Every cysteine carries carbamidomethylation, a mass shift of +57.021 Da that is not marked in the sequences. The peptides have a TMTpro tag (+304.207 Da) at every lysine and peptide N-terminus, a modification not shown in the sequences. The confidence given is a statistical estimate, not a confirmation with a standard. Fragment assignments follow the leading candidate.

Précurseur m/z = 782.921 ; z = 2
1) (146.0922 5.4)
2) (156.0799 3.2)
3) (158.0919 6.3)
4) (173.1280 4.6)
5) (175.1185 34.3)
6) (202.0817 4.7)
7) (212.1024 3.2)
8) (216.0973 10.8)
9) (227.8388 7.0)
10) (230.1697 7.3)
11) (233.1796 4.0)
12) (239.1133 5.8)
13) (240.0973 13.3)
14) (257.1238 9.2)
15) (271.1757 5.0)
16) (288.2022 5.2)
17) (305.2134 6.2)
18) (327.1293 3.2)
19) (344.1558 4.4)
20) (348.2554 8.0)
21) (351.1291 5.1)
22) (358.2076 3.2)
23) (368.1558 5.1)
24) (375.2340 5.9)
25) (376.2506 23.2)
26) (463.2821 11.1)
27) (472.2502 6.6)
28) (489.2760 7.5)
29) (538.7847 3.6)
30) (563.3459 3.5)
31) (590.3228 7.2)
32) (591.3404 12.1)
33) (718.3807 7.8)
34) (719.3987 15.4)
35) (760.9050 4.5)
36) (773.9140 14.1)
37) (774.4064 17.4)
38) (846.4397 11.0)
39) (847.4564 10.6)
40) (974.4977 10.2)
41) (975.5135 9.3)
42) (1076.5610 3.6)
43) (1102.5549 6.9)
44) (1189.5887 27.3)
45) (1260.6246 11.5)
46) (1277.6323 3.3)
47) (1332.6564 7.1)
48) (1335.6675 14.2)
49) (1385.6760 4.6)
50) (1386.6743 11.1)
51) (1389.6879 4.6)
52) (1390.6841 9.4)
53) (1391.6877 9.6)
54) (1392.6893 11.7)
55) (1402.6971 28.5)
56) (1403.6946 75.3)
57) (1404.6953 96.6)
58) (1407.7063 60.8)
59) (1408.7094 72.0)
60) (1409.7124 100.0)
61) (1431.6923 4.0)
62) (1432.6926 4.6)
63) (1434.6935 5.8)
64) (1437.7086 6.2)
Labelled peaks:
- 158.0919: y1-NH3
- 175.1185: y1
- 271.1757: y2-NH3
- 288.2022: y2
- 305.2134: tag ion
- 344.1558: SQQ internal
- 348.2554: a1
- 358.2076: y3-NH3
- 375.2340: y3
- 376.2506: b1
- 463.2821: b2
- 472.2502: y4-NH3
- 489.2760: y4
- 563.3459: a3
- 590.3228: y5
- 591.3404: b3
- 718.3807: y6
- 719.3987: b4
- 773.9140: parent-H2O^2
- 774.4064: parent-NH3^2
- 846.4397: y7
- 847.4564: b5
- 974.4977: y8
- 975.5135: b6
- 1076.5610: b7
- 1102.5549: y9
- 1189.5887: y10
- 1277.6323: b9
Match: ASQQQQTNSIR (99%)
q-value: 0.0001 | Organism: Homo sapiens | Observed mass: 1563.827 Da | Residues the ladder does not order: none

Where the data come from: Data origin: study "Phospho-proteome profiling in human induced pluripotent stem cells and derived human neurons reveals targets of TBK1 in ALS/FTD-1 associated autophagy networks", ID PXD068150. Material from Homo sapiens was analysed. Experimental condition: method: TMTpro 18-plex, Orbitrap HCD MS2. Digestion enzyme: trypsin. Acquired with HCD fragmentation.